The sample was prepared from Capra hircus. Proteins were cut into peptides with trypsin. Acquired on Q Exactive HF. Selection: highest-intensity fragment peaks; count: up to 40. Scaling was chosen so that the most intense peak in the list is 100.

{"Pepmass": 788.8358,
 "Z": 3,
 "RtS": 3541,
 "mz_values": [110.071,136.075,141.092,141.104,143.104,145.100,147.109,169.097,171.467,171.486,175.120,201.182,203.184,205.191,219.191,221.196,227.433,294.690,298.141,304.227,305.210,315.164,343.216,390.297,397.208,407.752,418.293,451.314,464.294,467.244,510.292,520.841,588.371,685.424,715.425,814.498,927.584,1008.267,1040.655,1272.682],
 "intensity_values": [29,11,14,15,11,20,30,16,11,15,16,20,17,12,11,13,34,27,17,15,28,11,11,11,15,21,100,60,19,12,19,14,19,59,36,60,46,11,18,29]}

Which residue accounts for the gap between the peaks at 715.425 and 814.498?
The two peaks differ by 99.073; this matches valine (V), residue mass 99.068.

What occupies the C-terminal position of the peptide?
It is lysine (K).

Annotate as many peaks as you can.
y1 451.314
y2 588.371
y2 2+ 294.690
y3 685.424
y3 2+ 343.216
b1 418.293
b4 715.425
b5 814.498
b6 927.584
b7 1040.655
a1 390.297
internal PA 169.097
internal LNS 315.164
internal PAEV 397.208
internal PAEVL 510.292
immonium H 110.071
tag ion 305.210

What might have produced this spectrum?
(itraq8)-IPAEVLILNSIVLPHK(itraq8)
Match confidence: 0.90